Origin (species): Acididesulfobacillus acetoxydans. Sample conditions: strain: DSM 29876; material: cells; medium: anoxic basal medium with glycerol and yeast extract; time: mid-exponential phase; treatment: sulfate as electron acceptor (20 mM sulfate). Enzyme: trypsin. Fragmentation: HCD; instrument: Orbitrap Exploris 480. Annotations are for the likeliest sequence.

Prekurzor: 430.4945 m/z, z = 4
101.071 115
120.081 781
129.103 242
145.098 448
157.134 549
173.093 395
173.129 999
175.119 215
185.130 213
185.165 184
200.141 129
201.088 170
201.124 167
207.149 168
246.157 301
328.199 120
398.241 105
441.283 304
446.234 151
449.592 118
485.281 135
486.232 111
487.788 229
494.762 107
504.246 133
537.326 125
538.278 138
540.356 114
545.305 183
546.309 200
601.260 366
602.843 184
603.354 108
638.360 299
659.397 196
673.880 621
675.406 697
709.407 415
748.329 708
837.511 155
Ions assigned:
173.129 → a2
175.119 → y1
201.124 → b2
246.157 → y2
398.241 → int NVIA
441.283 → y4-17
449.592 → y12^3+
487.788 → y8^2+
537.326 → y9^2+
602.843 → y10^2+
638.360 → y11^2+
673.880 → y12^2+
709.407 → y6
837.511 → y7
Rank 1: SITAAAMVHKHNVIAR, probability 0.99
Calculated mass: 1717.9410 Da | Mass error: +4.6 ppm | Bond coverage: 10 of 15 | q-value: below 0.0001 | Protein match: CO dehydrogenase/acetyl-CoA synthase delta subunit (DEACI_1301, A0A8S0Y3A1) | Location: 171-186 | Neutral mass: 1717.949 Da | Order not fixed by the main ion series: S1-I2, T3-A4, H11-I14